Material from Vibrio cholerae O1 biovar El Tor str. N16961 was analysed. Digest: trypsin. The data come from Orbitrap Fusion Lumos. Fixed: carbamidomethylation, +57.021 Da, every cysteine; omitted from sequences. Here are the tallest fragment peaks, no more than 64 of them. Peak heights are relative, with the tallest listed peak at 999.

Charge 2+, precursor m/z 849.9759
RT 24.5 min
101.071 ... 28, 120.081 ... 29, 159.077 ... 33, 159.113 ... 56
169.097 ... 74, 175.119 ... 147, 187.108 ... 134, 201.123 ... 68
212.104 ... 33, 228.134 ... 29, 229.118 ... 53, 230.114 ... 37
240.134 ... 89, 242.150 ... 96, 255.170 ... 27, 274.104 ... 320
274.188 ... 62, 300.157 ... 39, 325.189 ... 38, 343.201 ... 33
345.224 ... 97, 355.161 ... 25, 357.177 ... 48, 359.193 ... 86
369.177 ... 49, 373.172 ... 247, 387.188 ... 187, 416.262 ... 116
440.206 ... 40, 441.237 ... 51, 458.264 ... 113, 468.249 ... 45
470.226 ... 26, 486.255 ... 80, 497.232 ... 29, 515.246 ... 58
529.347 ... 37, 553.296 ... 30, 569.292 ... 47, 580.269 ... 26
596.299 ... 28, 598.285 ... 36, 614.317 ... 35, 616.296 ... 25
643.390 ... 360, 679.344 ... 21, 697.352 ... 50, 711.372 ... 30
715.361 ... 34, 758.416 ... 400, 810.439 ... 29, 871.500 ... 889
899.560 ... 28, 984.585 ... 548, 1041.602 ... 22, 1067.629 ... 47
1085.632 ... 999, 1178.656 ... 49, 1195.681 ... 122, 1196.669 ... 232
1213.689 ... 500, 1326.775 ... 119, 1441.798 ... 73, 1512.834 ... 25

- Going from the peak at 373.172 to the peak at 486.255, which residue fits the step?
  With a residue mass of 113.084, leucine or isoleucine (L/I) matches the gap of 113.083.

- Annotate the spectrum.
  1085.632 y10, 871.500 y8, 984.585 y9, 1213.689 y11, 758.416 y7, 643.390 y6, 274.104 int SAD, 373.172 b4, 1196.669 y11-17, 387.188 int SADL, 175.119 y1, 187.108 b2, 1195.681 y11-18, 1326.775 y12, 416.262 y4, 458.264 a5, 345.224 y3, 242.150 int LQ, 240.134 b3-18, 486.255 b5, 169.097 b2-18, 1441.798 y13, 201.123 int DL-28, 274.188 y2, 159.113 a2, 229.118 int DL, 697.352 b7-18, 357.177 int DLQ, 1067.629 y10-18, 468.249 b5-18, 300.157 int ADL, 230.114 int QT, 529.347 y5, 614.317 b6, 715.361 b7, 212.104 int QT-18, 159.077 int SA, 228.134 int NL, 810.439 b8-18, 101.071 Q immonium, 596.299 b6-18, 355.161 b4-18, 1512.834 y14

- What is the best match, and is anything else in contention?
  1. VSADLQTIIDNLAAVR | firm

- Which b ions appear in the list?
  b2, b4, b5, b6 and b7.

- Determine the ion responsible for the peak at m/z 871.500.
  At m/z 871.500: y8, corresponding to the last 8 residues (IDNLAAVR), charge 1+.